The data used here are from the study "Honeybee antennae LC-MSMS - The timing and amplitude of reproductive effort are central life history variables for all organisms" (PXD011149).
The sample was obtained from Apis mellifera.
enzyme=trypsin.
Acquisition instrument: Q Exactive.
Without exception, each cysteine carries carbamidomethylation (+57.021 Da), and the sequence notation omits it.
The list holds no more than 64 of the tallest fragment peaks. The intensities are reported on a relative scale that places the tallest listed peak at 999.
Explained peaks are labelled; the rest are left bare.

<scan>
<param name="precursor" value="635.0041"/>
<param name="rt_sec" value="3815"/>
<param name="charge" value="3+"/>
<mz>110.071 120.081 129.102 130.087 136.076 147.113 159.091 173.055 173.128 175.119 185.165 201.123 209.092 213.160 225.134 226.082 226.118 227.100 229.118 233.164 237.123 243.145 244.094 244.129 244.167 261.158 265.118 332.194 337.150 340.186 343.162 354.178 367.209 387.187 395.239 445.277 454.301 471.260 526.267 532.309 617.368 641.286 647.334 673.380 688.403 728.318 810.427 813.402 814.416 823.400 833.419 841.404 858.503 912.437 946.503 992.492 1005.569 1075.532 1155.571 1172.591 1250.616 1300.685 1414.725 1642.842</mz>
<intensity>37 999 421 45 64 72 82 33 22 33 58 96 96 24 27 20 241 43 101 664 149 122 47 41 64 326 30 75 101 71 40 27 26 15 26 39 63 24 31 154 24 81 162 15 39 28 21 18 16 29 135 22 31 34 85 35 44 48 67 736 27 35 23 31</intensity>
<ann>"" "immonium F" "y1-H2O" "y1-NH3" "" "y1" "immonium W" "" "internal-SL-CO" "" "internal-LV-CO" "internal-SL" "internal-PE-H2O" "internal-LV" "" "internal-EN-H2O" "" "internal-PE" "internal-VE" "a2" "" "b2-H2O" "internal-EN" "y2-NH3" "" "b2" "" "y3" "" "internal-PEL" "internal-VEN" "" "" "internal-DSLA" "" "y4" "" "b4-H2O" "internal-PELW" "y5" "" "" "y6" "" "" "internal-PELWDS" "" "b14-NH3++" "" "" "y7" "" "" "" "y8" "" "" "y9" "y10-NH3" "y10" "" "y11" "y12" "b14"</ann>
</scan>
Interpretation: FLVENKPELWDSLANK
P(correct): 0.99
Elemental formula: C88H135N21O26; Theoretical neutral mass: 1901.9887 Da; Precursor mass error: +0.9 ppm; Explained intensity: 79%; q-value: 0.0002